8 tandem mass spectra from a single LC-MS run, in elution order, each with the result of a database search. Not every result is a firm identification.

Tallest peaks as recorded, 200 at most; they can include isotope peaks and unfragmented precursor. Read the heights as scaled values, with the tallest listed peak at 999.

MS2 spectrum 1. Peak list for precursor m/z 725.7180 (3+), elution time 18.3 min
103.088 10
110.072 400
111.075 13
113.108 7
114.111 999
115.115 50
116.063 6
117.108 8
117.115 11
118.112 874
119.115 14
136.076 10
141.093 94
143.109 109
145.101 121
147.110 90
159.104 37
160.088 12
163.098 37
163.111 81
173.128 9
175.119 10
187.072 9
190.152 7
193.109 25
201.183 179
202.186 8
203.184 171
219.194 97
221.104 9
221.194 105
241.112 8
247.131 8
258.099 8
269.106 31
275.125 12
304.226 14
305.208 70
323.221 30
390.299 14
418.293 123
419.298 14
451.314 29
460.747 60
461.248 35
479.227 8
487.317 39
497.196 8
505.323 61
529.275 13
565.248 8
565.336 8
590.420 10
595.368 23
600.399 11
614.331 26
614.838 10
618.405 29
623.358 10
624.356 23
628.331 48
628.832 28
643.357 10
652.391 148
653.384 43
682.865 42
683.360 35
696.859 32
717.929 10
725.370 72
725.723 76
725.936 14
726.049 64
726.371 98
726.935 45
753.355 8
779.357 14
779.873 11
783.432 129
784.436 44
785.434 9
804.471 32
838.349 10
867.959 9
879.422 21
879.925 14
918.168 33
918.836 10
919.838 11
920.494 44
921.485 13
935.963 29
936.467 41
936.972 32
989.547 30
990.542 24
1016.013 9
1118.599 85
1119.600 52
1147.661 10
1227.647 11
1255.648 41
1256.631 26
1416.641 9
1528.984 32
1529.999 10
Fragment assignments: 451.314 y1 +K[iTRAQ8plex], 595.368 y3 +GS, 652.391 y4 +G, 783.432 y5 +M, 920.494 y6 +H, 460.747 y6(2+), 529.275 y7(2+) +H, 779.357 y12(2+), 879.422 y14(2+) +SI, 418.293 b1 +[iTRAQ8plex]-L, 505.323 b2 +S, 618.405 b3 +I, 804.471 b5 +GE, 989.547 b7 +GQ, 1118.599 b8 +Q[Deamidated], 1255.648 b9 +H, 628.331 b9(2+), 696.859 b10(2+) +H, 487.317 b2-H2O, 600.399 b3-H2O, 390.299 a1, 590.420 a3, 1227.647 a9, 187.072 int GE, 241.112 int HM-CO, 247.131 int HH-CO, 269.106 int HM, 275.125 int HH, 110.072 Imm-H, 305.208 cleaved tag, 113.108 reporter, 114.111 reporter, 115.115 reporter, 117.108 reporter, 117.115 reporter, 118.112 reporter, 119.115 reporter, 111.075 Imm-H M+1, 419.298 b1 M+1, 461.248 y6(2+) M+1, 628.832 b9(2+) M+1, 784.436 y5 M+1, 785.434 y5 M+2, 879.925 y14(2+) M+1, 990.542 b7 M+1, 1119.600 b8 M+1
Sequences that fit:
  [iTRAQ8plex]-LSIGEGQQ[Deamidated]HHMGGSK[iTRAQ8plex] | probable, 95%
Modifications: an iTRAQ 8-plex tag on the N-terminus, deamidation on Q8 and an iTRAQ 8-plex tag on K15

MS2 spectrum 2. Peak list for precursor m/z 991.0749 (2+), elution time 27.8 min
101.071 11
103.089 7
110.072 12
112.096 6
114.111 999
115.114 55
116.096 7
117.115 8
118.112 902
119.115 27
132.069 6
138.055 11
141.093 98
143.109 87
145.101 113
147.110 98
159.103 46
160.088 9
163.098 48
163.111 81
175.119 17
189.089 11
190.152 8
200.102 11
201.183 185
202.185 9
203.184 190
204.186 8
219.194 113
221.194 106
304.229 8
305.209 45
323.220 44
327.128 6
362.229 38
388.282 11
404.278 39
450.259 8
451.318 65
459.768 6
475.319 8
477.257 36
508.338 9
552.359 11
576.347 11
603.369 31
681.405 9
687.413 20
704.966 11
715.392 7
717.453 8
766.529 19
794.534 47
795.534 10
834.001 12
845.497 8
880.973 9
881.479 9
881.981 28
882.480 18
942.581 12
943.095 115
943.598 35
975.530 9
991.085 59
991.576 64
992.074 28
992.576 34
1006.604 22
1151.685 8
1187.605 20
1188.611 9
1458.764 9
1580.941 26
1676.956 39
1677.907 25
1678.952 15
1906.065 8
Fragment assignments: 451.318 y1 +K[iTRAQ8plex], 552.359 y2 +T, 681.405 y3 +E, 975.530 y5 +FF, 1187.605 y7 +PD, 362.229 b1 +[iTRAQ8plex]-G, 794.534 b2 +K[iTRAQ8plex], 1006.604 b4 +PD, 715.392 b7(2+) +FFE, 766.529 a2, 305.209 cleaved tag, 114.111 reporter, 115.114 reporter, 117.115 reporter, 118.112 reporter, 119.115 reporter, 795.534 b2 M+1, 1188.611 y7 M+1
Sequences that fit:
  [iTRAQ8plex]-GK[iTRAQ8plex]PDFFETK[iTRAQ8plex] | favoured, 80%

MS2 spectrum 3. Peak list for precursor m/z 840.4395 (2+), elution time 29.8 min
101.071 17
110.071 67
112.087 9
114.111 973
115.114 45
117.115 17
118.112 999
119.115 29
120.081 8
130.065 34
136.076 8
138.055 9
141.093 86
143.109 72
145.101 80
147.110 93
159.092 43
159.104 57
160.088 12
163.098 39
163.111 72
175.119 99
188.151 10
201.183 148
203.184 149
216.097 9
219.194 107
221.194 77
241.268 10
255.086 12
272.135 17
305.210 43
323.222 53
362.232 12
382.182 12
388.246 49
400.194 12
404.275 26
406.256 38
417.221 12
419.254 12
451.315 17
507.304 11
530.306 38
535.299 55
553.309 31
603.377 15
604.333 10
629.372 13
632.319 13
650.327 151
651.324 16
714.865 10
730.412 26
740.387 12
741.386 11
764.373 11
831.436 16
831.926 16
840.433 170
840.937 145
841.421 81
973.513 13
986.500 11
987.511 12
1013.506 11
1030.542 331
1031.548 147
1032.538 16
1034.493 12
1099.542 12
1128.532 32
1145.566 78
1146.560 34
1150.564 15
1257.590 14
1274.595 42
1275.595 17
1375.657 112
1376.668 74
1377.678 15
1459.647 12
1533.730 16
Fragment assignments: 175.119 y1 +R, 417.221 y3 +QN, 530.306 y4 +I, 629.372 y5 +V, 730.412 y6 +T, 973.513 y8 +GW, 1030.542 y9 +G, 1145.566 y10 +N[Deamidated], 1274.595 y11 +E, 406.256 b1 +[iTRAQ8plex]-T, 535.299 b2 +E, 650.327 b3 +N[Deamidated], 764.373 b5 +GG, 1150.564 b8 +WTV, 272.135 y2-NH3, 400.194 y3-NH3, 1013.506 y9-NH3, 1128.532 y10-NH3, 1257.590 y11-NH3, 632.319 b3-H2O, 1034.493 b7-NH3, 507.304 a2, 831.436 precursor-H2O(2+), 831.926 precursor-NH3(2+), 840.433 precursor(2+), 101.071 Imm-Q, 112.087 Imm-R-NH3, 159.092 Imm-W, 305.210 cleaved tag, 114.111 reporter, 115.114 reporter, 117.115 reporter, 118.112 reporter, 119.115 reporter, 840.937 precursor(2+) M+1, 1031.548 y9 M+1, 1146.560 y10 M+1, 1275.595 y11 M+1
Sequences that fit:
  [iTRAQ8plex]-TEN[Deamidated]GGWTVIQNR | secure, 99%
Modifications: an iTRAQ 8-plex tag on the N-terminus and deamidation on N3

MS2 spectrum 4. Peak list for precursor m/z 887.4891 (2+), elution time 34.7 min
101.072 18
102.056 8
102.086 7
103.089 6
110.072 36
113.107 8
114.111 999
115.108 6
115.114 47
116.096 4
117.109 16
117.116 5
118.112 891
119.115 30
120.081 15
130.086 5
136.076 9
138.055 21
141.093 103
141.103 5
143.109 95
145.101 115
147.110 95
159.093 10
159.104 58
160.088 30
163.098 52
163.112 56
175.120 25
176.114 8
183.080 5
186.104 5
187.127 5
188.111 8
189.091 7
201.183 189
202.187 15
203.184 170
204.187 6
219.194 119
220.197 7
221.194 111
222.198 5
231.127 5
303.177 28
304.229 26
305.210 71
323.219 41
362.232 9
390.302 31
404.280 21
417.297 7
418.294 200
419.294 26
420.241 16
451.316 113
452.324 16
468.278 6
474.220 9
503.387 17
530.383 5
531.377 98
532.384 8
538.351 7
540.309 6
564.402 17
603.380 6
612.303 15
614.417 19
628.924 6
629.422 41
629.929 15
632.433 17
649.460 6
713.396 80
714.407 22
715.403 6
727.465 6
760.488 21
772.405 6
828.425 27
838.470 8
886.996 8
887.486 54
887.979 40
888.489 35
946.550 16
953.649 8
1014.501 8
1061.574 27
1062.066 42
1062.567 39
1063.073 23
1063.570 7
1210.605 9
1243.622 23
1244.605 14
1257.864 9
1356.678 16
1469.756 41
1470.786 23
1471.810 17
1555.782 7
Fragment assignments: 451.316 y1 +K[+304.2054], 564.402 y2 +I, 713.396 y3 +C[+45.9877], 828.425 y4 +N[+0.9840], 1014.501 y6 +GE, 1356.678 y9 +ITQ, 418.294 b1 +[+304.2054]-L, 531.377 b2 +I, 632.433 b3 +T, 760.488 b4 +Q, 946.550 b6 +GE, 1061.574 b7 +N[+0.9840], 614.417 b3-H2O, 390.302 a1, 503.387 a2, 887.486 precursor(2+), 101.072 Imm-Q, 102.056 Imm-E, 305.210 cleaved tag, 113.107 reporter, 114.111 reporter, 115.108 reporter, 115.114 reporter, 117.109 reporter, 117.116 reporter, 118.112 reporter, 119.115 reporter, 419.294 b1 M+1, 452.324 y1 M+1, 532.384 b2 M+1, 887.979 precursor(2+) M+1, 888.489 precursor(2+) M+2
Sequences that fit:
  [+304.2054]-LITQGEN[+0.9840]C[+45.9877]IK[+304.2054] | probable, 90%

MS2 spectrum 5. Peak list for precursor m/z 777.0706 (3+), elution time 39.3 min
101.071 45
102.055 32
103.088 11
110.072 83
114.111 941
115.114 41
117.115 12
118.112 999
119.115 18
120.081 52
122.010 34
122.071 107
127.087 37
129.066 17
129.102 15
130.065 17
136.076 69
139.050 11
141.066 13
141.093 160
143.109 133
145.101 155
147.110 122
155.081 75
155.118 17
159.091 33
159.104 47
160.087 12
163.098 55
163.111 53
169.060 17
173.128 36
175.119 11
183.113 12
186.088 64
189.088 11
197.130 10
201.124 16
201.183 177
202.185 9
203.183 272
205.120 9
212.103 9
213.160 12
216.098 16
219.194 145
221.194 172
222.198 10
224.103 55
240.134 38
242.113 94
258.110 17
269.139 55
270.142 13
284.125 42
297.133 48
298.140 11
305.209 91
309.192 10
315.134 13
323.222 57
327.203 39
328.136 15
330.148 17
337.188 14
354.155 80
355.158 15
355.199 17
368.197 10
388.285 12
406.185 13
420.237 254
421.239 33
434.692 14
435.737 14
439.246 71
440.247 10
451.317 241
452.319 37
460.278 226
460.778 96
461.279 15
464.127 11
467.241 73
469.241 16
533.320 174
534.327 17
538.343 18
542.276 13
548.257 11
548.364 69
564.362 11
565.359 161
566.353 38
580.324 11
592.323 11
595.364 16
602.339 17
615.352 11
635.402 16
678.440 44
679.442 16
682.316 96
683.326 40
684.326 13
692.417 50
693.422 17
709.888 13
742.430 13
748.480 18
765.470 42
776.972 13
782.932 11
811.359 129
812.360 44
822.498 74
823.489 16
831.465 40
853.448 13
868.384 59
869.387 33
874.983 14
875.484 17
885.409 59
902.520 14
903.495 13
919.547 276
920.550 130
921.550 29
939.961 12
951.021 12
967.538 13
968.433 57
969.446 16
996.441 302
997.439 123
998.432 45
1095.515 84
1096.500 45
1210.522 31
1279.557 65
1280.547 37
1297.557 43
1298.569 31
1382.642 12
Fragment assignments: 451.317 y1 +K[+304.2054], 565.359 y2 +N, 678.440 y3 +I, 765.470 y4 +S, 822.498 y5 +G, 919.547 y6 +P, 460.278 y6(2+), 420.237 b1 +[+304.2054]-D, 533.320 b2 +I, 682.316 b3 +C[+45.9877], 811.359 b4 +E, 868.384 b5 +G, 996.441 b6 +Q, 1095.515 b7 +V, 1210.522 b8 +N[+0.9840], 1297.557 b9 +S, 902.520 y6-NH3, 1279.557 b9-H2O, 224.103 int PGS-H2O, 242.113 int PGS, 355.199 int SLPG, 464.127 int C[+45.9877]EGQ, 469.241 int PGSIN, 101.071 Imm-Q, 102.055 Imm-E, 305.209 cleaved tag, 114.111 reporter, 115.114 reporter, 117.115 reporter, 118.112 reporter, 119.115 reporter, 421.239 b1 M+1, 452.319 y1 M+1, 460.778 y6(2+) M+1, 461.279 y6(2+) M+2, 534.327 b2 M+1, 679.442 y3 M+1, 812.360 b4 M+1, 869.387 b5 M+1, 920.550 y6 M+1, 921.550 y6 M+2, 997.439 b6 M+1, 1298.569 b9 M+1
Sequences that fit:
  [+304.2054]-DIC[+45.9877]EGQVN[+0.9840]SLPGSINK[+304.2054] | probable, 90%

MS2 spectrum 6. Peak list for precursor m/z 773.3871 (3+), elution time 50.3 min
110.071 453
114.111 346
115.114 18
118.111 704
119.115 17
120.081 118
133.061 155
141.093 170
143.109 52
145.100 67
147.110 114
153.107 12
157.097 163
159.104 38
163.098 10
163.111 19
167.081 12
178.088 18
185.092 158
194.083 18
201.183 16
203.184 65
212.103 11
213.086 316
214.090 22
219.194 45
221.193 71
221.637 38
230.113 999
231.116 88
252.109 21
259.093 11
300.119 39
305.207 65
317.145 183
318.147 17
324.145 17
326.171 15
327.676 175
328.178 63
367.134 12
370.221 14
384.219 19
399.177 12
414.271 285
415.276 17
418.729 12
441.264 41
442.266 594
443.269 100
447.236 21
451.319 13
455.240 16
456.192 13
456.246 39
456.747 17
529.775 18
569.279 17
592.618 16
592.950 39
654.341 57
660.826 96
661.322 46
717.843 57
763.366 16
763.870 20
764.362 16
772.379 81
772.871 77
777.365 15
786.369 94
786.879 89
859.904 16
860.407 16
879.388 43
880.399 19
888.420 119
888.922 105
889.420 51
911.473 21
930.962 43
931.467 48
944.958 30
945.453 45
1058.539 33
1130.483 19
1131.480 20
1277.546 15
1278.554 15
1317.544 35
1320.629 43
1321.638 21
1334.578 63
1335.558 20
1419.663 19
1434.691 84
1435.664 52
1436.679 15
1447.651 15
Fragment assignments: 133.061 y1 +N, 230.113 y2 +P, 317.145 y3 +S, 442.266 b1 +[iTRAQ8plex]-H, 221.637 b1(2+), 654.341 b3 +PD, 327.676 b3(2+), 384.219 b4(2+) +L, 911.473 b6 +SG, 456.246 b6(2+), 1058.539 b7 +F, 529.775 b7(2+), 1320.629 b9 +FD, 660.826 b9(2+), 1434.691 b10 +N, 717.843 b10(2+), 786.369 b11(2+) +H, 859.904 b12(2+) +F, 888.420 b13(2+) +G, 944.958 b14(2+) +L, 212.103 y2-H2O, 213.086 y2-NH3, 300.119 y3-NH3, 1447.651 y13-NH3, 418.729 b5-H2O(2+), 447.236 b6-H2O(2+), 777.365 b11-H2O(2+), 414.271 a1, 157.097 int SP-CO, 167.081 int SP-H2O, 185.092 int SP, 367.134 int DNH, 456.192 int NHFG, 110.071 Imm-H, 305.207 cleaved tag, 114.111 reporter, 115.114 reporter, 118.111 reporter, 119.115 reporter, 214.090 y2-NH3 M+1, 231.116 y2 M+1, 318.147 y3 M+1, 328.178 b3(2+) M+1, 415.276 a1 M+1, 443.269 b1 M+1, 456.747 b6(2+) M+1, 661.322 b9(2+) M+1, 860.407 b12(2+) M+1, 888.922 b13(2+) M+1, 889.420 b13(2+) M+2, 945.453 b14(2+) M+1, 1321.638 b9 M+1
Sequences that fit:
  [iTRAQ8plex]-HPDLSGFFDNHFGLISPN | secure, 99%
Modifications: an iTRAQ 8-plex tag on the N-terminus

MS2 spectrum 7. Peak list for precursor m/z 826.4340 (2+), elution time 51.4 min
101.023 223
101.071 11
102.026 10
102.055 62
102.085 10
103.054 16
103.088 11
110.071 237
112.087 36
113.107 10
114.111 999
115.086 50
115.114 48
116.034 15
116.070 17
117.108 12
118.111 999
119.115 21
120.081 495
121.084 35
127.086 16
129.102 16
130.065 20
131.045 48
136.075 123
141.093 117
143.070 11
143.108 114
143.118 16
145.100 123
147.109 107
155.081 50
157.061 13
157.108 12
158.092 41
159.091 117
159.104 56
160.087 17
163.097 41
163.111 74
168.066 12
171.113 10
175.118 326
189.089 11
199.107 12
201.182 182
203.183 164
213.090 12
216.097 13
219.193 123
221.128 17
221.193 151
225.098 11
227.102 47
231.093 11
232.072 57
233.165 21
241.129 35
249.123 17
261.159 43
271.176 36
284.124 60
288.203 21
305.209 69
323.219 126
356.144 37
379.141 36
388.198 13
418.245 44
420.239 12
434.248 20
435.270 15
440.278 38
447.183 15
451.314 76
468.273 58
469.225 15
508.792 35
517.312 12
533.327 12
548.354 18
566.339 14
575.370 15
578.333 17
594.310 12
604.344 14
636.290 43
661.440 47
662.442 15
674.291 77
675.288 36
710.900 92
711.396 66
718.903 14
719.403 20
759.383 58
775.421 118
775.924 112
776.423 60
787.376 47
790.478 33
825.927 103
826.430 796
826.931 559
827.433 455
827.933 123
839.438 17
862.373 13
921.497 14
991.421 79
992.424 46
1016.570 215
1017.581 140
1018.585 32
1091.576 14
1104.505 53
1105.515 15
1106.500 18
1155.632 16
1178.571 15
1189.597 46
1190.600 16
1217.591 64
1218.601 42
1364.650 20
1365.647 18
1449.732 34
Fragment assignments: 175.118 y1 +R, 288.203 y2 +L, 435.270 y3 +F, 548.354 y4 +L, 661.440 y5 +L, 790.478 y6 +E, 420.239 b1 +[+304.2054]-N[+0.9840], 862.373 b5, 991.421 b6 +E, 1104.505 b7 +L, 1217.591 b8 +L, 1364.650 b9 +F, 157.108 y1-H2O, 158.092 y1-NH3, 271.176 y2-NH3, 418.245 y3-NH3, 1189.597 a8, 826.430 precursor(2+), 102.055 Imm-E, 110.071 Imm-H, 112.087 Imm-R-NH3, 305.209 cleaved tag, 113.107 reporter, 114.111 reporter, 115.114 reporter, 117.108 reporter, 118.111 reporter, 119.115 reporter, 662.442 y5 M+1, 826.931 precursor(2+) M+1, 827.433 precursor(2+) M+2, 827.933 precursor(2+) M+3, 992.424 b6 M+1, 1105.515 b7 M+1, 1190.600 a8 M+1, 1218.601 b8 M+1, 1365.647 b9 M+1
Sequences that fit:
  [+304.2054]-N[+0.9840]GC[+45.9877]HVELLFLR | favoured, 65%

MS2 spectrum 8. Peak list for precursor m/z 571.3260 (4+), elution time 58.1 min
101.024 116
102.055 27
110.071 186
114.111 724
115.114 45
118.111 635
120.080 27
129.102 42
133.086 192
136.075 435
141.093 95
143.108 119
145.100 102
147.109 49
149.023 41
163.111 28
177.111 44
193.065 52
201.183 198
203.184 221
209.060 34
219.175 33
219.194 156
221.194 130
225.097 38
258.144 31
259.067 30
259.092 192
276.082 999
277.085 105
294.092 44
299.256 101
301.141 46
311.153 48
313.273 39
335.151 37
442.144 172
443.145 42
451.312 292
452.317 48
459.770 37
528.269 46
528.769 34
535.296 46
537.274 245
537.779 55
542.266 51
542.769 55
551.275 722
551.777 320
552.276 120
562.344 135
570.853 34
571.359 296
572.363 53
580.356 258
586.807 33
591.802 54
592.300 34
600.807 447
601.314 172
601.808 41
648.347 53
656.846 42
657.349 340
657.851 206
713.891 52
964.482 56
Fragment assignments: 451.312 y1 +K[iTRAQ8plex], 580.356 y2 +E, 535.296 b2 +[iTRAQ8plex]-TE, 964.482 b6, 551.275 b7(2+) +H, 600.807 b8(2+) +V, 657.349 b9(2+) +L, 713.891 b10(2+) +I, 562.344 y2-H2O, 542.266 b7-H2O(2+), 591.802 b8-H2O(2+), 648.347 b9-H2O(2+), 102.055 Imm-E, 110.071 Imm-H, 136.075 Imm-Y, 114.111 reporter, 115.114 reporter, 118.111 reporter, 452.317 y1 M+1, 542.769 b7-H2O(2+) M+1, 551.777 b7(2+) M+1, 552.276 b7(2+) M+2, 592.300 b8-H2O(2+) M+1, 601.314 b8(2+) M+1, 657.851 b9(2+) M+1
Sequences that fit:
  [iTRAQ8plex]-TEVN[Deamidated]TNHVLIYIEK[iTRAQ8plex] | uncertain, 50%
  [iTRAQ8plex]-TEVNTN[Deamidated]HVLIYIEK[iTRAQ8plex] | uncertain, 45%

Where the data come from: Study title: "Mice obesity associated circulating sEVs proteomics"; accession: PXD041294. The study asks how obesity changes the protein cargo of circulating small extracellular vesicles (sEVs) and how this affects breast cancer. Plasma sEVs from C57BL/6 mice fed a high fat diet or a matched control diet (4 female and 4 male each) were profiled by iTRAQ 8-plex quantitative proteomics, with all groups pooled into one labelled mixture. Sample details: organism: Mus musculus; strain: C57BL/6; material: circulating small extracellular vesicles from blood; extract: ultracentrifugation-purified small extracellular vesicles, tryptic peptides; diet: control diet and high fat diet samples mixed (iTRAQ). Protein cleavage by trypsin. The instrument used was Q Exactive.